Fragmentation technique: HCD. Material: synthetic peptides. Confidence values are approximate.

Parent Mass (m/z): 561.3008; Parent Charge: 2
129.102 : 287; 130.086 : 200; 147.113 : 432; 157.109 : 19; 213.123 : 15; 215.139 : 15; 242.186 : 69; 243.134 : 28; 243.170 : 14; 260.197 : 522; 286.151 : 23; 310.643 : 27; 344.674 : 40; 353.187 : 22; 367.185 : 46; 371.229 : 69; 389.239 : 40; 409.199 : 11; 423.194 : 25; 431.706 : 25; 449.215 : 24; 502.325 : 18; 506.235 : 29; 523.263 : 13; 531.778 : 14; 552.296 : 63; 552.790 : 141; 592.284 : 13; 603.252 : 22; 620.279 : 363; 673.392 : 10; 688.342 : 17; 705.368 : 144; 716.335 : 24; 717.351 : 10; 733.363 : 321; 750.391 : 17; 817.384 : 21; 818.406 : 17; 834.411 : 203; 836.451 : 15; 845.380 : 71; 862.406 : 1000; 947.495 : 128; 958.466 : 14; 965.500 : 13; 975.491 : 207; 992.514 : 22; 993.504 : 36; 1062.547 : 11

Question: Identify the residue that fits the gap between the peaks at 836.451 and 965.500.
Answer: The gap comes to 129.049. The residue that fits is glutamate (E), residue mass 129.043.

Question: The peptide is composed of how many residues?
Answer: Its length is 9 residues.

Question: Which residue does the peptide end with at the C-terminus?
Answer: Lysine, symbol K.

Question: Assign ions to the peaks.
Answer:
ion	m/z
y1-H2O	129.102
y1-NH3	130.086
y1	147.113
int(LE-CO)	215.139
y2-H2O	242.186
int(LE)	243.134
y2-NH3	243.170
y2	260.197
b2	286.151
b5^2	310.643
b6^2	367.185
y3-H2O	371.229
y3	389.239
b7-NH3^2	423.194
b7^2	431.706
b3	449.215
y4	502.325
b4	506.235
precursor-H2O^2	552.296
precursor-NH3^2	552.790
a5	592.284
b5-NH3	603.252
b5	620.279
y6	673.392
a6	705.368
b6-NH3	716.335
b6	733.363
a7	834.411
y7	836.451
b7-NH3	845.380
b7	862.406
a8	947.495
b8-NH3	958.466
y8	965.500
b8	975.491

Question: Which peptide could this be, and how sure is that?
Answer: {"REYGNLELK": 0.99}